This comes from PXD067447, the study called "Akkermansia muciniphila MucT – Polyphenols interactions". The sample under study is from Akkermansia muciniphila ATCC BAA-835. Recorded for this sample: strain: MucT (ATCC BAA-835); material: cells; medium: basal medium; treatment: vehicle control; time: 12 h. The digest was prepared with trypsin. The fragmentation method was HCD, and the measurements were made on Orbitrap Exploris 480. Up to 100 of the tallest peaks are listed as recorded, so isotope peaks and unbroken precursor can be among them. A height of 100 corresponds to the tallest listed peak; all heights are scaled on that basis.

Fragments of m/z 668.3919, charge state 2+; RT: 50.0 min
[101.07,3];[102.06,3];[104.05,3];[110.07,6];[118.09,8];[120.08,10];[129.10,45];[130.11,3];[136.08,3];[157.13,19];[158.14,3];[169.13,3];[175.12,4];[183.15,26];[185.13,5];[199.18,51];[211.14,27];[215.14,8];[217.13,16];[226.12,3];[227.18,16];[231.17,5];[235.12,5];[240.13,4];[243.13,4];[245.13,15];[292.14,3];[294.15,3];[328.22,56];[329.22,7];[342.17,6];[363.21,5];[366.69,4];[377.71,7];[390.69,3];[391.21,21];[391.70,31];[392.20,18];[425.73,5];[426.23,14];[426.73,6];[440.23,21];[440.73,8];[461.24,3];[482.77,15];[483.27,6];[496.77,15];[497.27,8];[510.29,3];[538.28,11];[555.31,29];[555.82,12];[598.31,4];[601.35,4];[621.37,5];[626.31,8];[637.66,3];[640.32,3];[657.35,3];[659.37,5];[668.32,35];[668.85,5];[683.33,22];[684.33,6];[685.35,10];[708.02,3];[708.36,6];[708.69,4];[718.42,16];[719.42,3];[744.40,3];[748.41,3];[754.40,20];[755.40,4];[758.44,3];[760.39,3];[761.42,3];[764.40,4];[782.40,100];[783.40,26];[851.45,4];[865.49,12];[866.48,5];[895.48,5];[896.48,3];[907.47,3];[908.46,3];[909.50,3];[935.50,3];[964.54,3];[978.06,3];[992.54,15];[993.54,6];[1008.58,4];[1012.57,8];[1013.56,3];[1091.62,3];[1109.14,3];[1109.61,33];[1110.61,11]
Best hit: LLPFFPHGVPLV
Estimated confidence: secure
Modified residues: none
Formula: C69H102N14O13
Theoretical neutral mass: 1334.7751 Da
Backbone bonds with an ion: 9 of 11
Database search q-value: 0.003
Source protein: Xylose isomerase domain protein TIM barrel (Amuc_0254, B2UME8)
Termini: one end was not made by the enzyme
Residues the ladder does not order: H7-G8
Ion assignments: 110.07 immonium H; 118.09 y1; 120.08 immonium F; 199.18 a2; 227.18 b2; 231.17 y2; 292.14 internal PHG; 294.15 internal HGV; 328.22 y3; 329.22 y3 isotope; 391.21 internal PHGV; 555.31 y10++; 555.82 y10++ isotope; 601.35 internal PHGVPL; 621.37 y6; 626.31 internal PFFPH; 683.33 internal PFFPHG; 684.33 internal PFFPHG isotope; 718.42 y7; 719.42 y7 isotope; 865.49 y8; 909.50 b8; 1012.57 y9; 1109.61 y10; 1110.61 y10 isotope